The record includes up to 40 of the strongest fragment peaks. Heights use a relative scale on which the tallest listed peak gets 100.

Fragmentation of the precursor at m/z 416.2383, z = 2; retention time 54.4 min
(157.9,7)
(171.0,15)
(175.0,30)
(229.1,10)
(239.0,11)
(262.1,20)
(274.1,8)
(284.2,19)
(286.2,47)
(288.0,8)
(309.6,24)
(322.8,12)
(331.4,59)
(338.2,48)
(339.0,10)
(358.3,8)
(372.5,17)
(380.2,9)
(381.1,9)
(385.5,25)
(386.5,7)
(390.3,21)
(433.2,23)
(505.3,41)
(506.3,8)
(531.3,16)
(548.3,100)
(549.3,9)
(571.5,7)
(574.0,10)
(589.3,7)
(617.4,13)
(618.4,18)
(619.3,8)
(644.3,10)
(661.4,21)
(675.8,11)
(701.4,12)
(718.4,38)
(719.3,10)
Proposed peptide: LGIDK[+43.0058]SR - highly likely, 90%
PTMs: carbamylation on K5
Formula: C34H62N12O12
Calculated monoisotopic mass: 830.4610 Da
Precursor mass error: +1.2 ppm
Intensity explained: 55%
Backbone bonds with an ion: 6 of 6
Explained peaks: {"175.0": "y1", "262.1": "y2", "433.2": "y3", "548.3": "y4", "661.4": "y5", "331.4": "y5^2+", "718.4": "y6", "171.0": "b2", "284.2": "b3", "286.2": "b5^2+", "157.9": "y1-17", "644.3": "y5-17", "701.4": "y6-17", "381.1": "b4-18", "549.3": "y4 iso1", "719.3": "y6 iso1"}

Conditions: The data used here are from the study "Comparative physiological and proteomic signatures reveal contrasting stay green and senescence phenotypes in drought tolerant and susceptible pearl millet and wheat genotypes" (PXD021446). Organisms in this study: Triticum aestivum and [Pennisetum] glaucum subsp. monodii. SDS/phenol protein extraction, SDS-PAGE pre-fractionation, in-gel trypsin digestion; 1 µg peptides on EASY-Spray C18 50 cm column, 90 min gradient, nESI-MS/MS on LTQ Orbitrap Elite, top-20 CID data-dependent acquisition; NSAF label-free quantification. Experimental condition: extract: total protein, SDS-PAGE pre-fractionated, in-gel tryptic digest. Digested with trypsin. Acquisition: CID on LTQ Orbitrap Elite. Fragment masses are of low resolution, good to about 0.5 m/z.